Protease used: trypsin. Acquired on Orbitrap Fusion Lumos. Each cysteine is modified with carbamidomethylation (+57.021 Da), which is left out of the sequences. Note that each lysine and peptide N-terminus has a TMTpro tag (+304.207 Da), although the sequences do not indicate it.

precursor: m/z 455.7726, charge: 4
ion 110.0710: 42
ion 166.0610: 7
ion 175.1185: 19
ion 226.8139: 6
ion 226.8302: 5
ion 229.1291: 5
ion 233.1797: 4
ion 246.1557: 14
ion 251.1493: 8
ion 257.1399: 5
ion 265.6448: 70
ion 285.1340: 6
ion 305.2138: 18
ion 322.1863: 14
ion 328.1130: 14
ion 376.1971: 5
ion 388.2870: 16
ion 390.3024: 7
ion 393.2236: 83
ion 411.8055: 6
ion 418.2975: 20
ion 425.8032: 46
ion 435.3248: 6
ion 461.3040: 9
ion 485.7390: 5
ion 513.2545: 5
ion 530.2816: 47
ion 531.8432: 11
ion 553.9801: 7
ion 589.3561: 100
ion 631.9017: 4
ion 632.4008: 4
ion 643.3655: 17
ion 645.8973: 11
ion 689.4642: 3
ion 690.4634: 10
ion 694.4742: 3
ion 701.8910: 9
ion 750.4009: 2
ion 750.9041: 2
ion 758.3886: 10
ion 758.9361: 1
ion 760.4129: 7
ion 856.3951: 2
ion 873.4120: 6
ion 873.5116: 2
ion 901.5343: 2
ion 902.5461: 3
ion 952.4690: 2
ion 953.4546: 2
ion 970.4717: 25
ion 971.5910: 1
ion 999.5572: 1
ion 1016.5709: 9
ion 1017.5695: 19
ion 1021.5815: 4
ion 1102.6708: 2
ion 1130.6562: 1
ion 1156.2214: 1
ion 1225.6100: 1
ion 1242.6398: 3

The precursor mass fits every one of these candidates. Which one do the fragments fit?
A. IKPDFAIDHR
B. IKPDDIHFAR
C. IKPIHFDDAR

(B)

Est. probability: 99%
Assigned peaks:
y1: 175.1185
y2: 246.1557
y3: 393.2236
y4: 530.2816
y4++: 265.6448
y5: 643.3655
y5++: 322.1863
y6: 758.3886
y7: 873.4120
y8: 970.4717
y8++: 485.7390
y9++: 701.8910
b1: 418.2975
b2++: 425.8032
b4++: 531.8432
b5++: 589.3561
b6++: 645.8973
y2-NH3: 229.1291
y3-NH3: 376.1971
y4-NH3: 513.2545
y7-NH3: 856.3951
y8-H2O: 952.4690
a1: 390.3024
IH internal: 251.1493
HF-CO internal: 257.1399
HF internal: 285.1340
PDD internal: 328.1130
KPDD internal: 760.4129
imm. H: 110.0710
cleaved tag: 305.2138